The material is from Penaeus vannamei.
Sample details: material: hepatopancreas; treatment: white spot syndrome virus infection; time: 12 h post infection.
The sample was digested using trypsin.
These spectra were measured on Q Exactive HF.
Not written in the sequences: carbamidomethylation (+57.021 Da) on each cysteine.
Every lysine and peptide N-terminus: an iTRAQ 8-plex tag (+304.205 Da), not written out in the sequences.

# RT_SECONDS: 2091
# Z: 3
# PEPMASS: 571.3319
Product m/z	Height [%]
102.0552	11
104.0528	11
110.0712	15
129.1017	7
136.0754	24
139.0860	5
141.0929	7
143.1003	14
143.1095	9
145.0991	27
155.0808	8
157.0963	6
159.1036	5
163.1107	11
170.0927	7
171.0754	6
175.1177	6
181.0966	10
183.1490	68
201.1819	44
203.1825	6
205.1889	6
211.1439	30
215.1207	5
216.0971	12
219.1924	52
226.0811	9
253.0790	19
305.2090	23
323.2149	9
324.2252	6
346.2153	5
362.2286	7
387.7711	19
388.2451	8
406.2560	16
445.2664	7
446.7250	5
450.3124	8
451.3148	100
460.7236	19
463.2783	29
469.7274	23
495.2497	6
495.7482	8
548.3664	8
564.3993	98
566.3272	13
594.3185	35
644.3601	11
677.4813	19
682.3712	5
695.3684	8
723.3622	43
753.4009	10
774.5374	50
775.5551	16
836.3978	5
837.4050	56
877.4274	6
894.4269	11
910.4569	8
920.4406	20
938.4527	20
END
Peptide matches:
1. TGMENTPILK (high)
PTMs: only the fixed ones
Chemical formula: C61[13C]14H130N18[15N]2O22S
Calculated monoisotopic mass: 1710.9800 Da
Explained intensity: 60%
Residues the ladder does not order: none
Assignments: imm. E = 102.0552 | imm. M = 104.0528 | internal PI-CO = 183.1490 | internal PI = 211.1439 | internal NT = 216.0971 | cleaved tag = 305.2090 | internal PIL = 324.2252 | y4^2 = 387.7711 | b1 = 406.2560 | b2-H2O = 445.2664 | y1 = 451.3148 | b2 = 463.2783 | y2 = 564.3993 | a3 = 566.3272 | b3 = 594.3185 | y3 = 677.4813 | a4 = 695.3684 | b4 = 723.3622 | y4 = 774.5374 | b5 = 837.4050 | a6 = 910.4569 | b6-H2O = 920.4406 | b6 = 938.4527